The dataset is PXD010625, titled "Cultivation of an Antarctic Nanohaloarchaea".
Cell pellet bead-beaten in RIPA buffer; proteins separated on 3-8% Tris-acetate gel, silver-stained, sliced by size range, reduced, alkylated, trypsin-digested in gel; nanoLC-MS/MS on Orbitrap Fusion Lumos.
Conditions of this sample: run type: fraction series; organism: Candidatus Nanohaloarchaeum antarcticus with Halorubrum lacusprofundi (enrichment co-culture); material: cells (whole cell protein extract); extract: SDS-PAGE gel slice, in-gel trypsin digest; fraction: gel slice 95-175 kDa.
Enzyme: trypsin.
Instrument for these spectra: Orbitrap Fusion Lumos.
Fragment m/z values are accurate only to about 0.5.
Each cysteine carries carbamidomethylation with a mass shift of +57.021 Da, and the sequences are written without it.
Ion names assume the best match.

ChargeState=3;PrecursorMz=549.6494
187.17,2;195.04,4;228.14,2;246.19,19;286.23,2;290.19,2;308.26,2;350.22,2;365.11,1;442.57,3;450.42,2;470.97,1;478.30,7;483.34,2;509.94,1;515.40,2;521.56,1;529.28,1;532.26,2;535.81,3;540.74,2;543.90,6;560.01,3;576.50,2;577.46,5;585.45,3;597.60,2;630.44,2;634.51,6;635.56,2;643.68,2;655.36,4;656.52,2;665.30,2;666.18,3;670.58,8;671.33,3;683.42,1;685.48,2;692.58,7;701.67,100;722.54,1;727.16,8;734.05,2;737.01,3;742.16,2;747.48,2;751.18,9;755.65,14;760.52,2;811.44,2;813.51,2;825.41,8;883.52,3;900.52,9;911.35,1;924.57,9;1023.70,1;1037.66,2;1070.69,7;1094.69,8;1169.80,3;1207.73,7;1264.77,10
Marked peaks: 246.19 is y2, 813.51 is y7, 900.52 is y8, 1070.69 is y10, 535.81 is y10++, 1169.80 is y11, 585.45 is y11++, 670.58 is y13++, 727.16 is y14++, 755.65 is y15++, 195.04 is b2, 308.26 is b3, 478.30 is b5, 577.46 is b6, 634.51 is b7, 747.48 is b8, 560.01 is b11++, 701.67 is b14++, 751.18 is b15++, 228.14 is y2-H2O, 883.52 is y8-NH3, 1264.77 is y12-H2O, 290.19 is b3-H2O, 692.58 is b14-H2O++, 543.90 is p-H2O+++, 635.56 is b7 M+1
First choice: HGLGIVGISQRPADVK
How sure: high
Elemental formula: C72H123N23O21
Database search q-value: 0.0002
Order taken from the database: G4-I5, Q10-R11, P12-D14